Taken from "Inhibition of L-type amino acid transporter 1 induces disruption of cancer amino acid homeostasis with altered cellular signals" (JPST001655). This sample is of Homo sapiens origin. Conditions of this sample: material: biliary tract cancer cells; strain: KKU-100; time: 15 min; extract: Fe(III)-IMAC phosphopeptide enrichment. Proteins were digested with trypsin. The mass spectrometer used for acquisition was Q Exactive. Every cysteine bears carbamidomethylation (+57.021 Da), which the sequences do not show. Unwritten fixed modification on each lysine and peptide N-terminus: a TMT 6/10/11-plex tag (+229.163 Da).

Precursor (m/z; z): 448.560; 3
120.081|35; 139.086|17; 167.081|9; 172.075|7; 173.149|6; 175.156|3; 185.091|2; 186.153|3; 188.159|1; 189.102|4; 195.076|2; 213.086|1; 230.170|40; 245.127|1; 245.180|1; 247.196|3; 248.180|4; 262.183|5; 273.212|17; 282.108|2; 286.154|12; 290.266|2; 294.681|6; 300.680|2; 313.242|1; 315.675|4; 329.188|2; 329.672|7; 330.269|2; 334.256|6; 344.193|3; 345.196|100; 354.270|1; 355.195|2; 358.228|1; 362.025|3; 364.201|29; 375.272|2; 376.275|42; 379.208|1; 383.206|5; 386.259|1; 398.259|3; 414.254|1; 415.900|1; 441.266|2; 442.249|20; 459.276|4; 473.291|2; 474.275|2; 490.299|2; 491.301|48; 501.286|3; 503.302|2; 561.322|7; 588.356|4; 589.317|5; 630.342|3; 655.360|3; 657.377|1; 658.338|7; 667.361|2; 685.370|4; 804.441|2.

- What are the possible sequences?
  DPFS(ph)PDK
How sure: high, 98%

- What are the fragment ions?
  120.081 Imm-F; 185.091 PD-CO internal; 213.086 PD internal; 230.170 cleaved tag; 245.127 PF internal; 294.681 y3++; 329.188 y4-H3PO4++; 345.196 b1; 376.275 y1; 414.254 a2; 415.900 prec-H3PO4+++; 442.249 b2; 473.291 y2-H2O; 474.275 y2-NH3; 491.301 y2; 561.322 a3; 588.356 y3; 589.317 b3; 657.377 y4-H3PO4; 658.338 b4-H3PO4; 804.441 y5-H3PO4